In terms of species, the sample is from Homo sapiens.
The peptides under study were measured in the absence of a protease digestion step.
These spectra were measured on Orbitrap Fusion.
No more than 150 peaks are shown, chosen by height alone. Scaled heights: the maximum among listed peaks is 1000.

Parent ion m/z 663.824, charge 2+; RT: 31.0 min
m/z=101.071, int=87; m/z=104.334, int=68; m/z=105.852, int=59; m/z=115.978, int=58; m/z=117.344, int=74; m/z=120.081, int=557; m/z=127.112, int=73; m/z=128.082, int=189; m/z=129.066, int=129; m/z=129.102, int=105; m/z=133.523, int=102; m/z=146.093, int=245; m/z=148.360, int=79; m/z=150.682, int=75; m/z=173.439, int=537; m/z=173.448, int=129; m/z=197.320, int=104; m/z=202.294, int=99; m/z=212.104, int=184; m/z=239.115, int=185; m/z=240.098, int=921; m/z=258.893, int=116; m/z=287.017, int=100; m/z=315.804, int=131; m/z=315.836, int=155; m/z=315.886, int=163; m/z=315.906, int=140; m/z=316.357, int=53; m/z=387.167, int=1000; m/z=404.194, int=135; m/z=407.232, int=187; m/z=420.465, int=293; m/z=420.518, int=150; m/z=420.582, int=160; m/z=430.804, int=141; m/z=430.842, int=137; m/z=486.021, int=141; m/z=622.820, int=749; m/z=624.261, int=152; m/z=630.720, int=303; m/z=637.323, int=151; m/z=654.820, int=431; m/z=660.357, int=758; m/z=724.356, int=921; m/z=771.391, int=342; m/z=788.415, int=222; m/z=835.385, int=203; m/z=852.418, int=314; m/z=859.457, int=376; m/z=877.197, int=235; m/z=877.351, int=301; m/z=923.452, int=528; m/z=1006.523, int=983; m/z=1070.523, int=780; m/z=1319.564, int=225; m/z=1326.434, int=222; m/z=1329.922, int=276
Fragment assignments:
101.07 → a1
120.08 → immonium F
129.10 → y1-H2O
239.12 → b2-H2O
240.10 → b2-NH3
387.17 → b3-NH3
404.19 → b3
407.23 → y3
637.32 → y5
654.82 → precursor-H2O++
660.36 → y6-CH4SO
724.36 → y6
788.42 → y7-CH4SO
835.39 → y7-NH3
852.42 → y7
859.46 → y8-CH4SO
923.45 → y8
1006.52 → y9-CH4SO
1070.52 → y9
Best candidate: QQFAQSTEM[Oxidation]LK (99%)
Molecular formula: C56H91N15O20S; Monoisotopic mass: 1325.6286 Da; Share of listed intensity explained: 56%; Bond coverage: 6 of 10; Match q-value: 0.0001; Protein match: CXXC-type zinc finger protein 5 (CXXC5, Q7LFL8); Location: 163-173; Species: Homo sapiens; Precursor neutral mass: 1325.633 Da; Order not shown by the fragments: T7-E8, M9-K11